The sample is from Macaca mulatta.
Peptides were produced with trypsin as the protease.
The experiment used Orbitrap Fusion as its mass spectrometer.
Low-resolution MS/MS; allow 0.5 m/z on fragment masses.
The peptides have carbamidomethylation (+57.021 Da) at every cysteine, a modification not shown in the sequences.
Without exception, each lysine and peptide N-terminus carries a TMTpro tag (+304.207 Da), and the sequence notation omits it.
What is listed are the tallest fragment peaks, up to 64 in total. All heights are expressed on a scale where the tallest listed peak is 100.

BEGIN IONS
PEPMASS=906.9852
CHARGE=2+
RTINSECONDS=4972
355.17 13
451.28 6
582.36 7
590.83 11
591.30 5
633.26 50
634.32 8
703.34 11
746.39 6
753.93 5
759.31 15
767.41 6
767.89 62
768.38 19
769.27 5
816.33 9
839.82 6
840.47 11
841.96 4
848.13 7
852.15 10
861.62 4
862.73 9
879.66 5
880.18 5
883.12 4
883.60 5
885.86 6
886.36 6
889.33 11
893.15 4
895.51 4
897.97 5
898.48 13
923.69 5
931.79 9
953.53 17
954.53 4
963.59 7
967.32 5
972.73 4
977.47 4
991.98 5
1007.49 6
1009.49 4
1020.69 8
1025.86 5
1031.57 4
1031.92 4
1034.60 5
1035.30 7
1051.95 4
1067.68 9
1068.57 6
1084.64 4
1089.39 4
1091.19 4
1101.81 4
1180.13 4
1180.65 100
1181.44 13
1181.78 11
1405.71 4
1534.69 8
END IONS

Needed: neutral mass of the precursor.
1811.956 Da, the result of (m/z minus 1.00728) times 2.

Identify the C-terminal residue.
Y (tyrosine).

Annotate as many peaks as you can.
590.83 is b8(2+); 633.26 is y5; 634.32 is y5+i; 703.34 is b10(2+); 746.39 is y6; 767.89 is b11(2+); 816.33 is b12(2+); 840.47 is b5; 897.97 is precursor-H2O(2+); 953.53 is b6; 954.53 is b6+i; 1067.68 is b7; 1180.65 is b8; 1405.71 is b10; 1534.69 is b11

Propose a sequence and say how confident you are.
NHNGLLNLPQEPY [very high]

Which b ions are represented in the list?
b5, b6, b7, b8, b10, b11 and b12.

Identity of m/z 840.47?
The m/z 840.47 peak is b5, meaning the first 5 residues (NHNGL), charge 1+.

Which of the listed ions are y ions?
y5 and y6.